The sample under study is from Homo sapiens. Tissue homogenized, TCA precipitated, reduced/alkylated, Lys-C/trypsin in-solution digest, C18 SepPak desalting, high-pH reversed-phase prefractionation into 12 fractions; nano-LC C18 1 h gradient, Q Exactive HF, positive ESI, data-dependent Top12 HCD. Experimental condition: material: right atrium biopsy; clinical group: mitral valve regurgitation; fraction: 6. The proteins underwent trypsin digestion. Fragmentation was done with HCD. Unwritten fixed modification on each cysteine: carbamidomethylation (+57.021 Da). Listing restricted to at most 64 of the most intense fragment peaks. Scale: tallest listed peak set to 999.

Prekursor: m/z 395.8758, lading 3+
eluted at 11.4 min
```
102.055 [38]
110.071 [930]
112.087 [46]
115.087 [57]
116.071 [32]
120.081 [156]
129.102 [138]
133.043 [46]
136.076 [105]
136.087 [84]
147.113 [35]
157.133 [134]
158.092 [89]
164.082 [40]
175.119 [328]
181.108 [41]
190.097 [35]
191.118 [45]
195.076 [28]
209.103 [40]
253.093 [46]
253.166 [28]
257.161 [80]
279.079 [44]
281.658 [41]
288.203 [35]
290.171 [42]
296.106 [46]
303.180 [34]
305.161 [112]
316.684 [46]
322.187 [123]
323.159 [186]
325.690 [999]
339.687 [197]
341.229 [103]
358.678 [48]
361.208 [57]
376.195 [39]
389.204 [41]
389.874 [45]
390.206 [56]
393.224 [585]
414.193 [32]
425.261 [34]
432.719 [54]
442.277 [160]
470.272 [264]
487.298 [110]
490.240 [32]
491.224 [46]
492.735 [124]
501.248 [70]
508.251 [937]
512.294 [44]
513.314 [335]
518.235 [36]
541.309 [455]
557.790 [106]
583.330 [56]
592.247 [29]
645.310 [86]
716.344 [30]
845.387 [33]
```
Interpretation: ALREAHDAFR
Posterior probability: 99%
Could also be: none in contention
Mods: none
Theoretical neutral mass: 1184.6051 Da
Explained intensity: 71%
Protein's organism: Homo sapiens
Matched peaks: imm E 102.055, imm H 110.071, imm R-17 112.087, imm F 120.081, a(2) 157.133, y(1)-17 158.092, y(1) 175.119, int AH-28 181.108, int AH 209.103, int HD 253.093, y(2)-17 305.161, y(2) 322.187, y(5)(2+) 323.159, b(6)(2+) 339.687, b(3) 341.229, y(6)(2+) 358.678, y(3)-17 376.195, precursor-18(3+) 389.874, precursor-18(3+) iso1 390.206, y(3) 393.224, y(7)-18(2+) 414.193, b(8)(2+) 432.719, a(4) 442.277, b(4) 470.272, y(4)-18 490.240, y(4)-17 491.224, y(8)-17(2+) 492.735, y(8)(2+) 501.248, y(4) 508.251, a(5) 513.314, b(5) 541.309, y(9)(2+) 557.790, y(5) 645.310, y(6) 716.344, y(7) 845.387